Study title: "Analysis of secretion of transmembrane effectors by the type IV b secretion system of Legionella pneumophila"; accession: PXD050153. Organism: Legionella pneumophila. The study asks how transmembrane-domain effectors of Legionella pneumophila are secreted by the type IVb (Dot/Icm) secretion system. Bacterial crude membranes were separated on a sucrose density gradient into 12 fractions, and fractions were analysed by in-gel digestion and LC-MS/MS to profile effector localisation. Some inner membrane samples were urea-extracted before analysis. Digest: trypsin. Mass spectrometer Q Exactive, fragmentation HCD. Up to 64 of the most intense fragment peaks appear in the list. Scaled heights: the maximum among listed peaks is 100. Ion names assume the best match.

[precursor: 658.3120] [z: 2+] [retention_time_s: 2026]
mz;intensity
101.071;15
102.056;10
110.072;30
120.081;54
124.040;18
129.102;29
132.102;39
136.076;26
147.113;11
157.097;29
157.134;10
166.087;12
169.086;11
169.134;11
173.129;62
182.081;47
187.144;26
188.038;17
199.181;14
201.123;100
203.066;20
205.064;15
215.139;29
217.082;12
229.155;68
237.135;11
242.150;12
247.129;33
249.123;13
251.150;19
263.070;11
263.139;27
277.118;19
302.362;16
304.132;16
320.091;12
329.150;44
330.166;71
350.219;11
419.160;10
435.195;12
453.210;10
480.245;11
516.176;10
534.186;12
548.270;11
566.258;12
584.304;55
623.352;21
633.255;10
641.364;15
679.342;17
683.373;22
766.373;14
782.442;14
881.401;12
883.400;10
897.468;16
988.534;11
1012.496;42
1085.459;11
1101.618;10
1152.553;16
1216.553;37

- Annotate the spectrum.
  110.072: immonium H, 129.102: a2, 132.102: y1, 157.097: b2, 247.129: y2, 304.132: b3, 320.091: internal-GM(ox)D, 350.219: internal-VHL, 419.160: b4, 435.195: b8++, 453.210: internal-HLSD, 516.176: b5-H2O, 534.186: b5, 584.304: y5, 633.255: b6, 683.373: y6, 782.442: y7, 897.468: y8, 1012.496: y9, 1152.553: y11-CH4SO, 1216.553: y11

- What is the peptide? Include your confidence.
  - VGM(ox)DDVVHLSDL, high

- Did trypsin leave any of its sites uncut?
  None.

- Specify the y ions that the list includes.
  y1, y2, y5, y6, y7, y8, y9 and y11.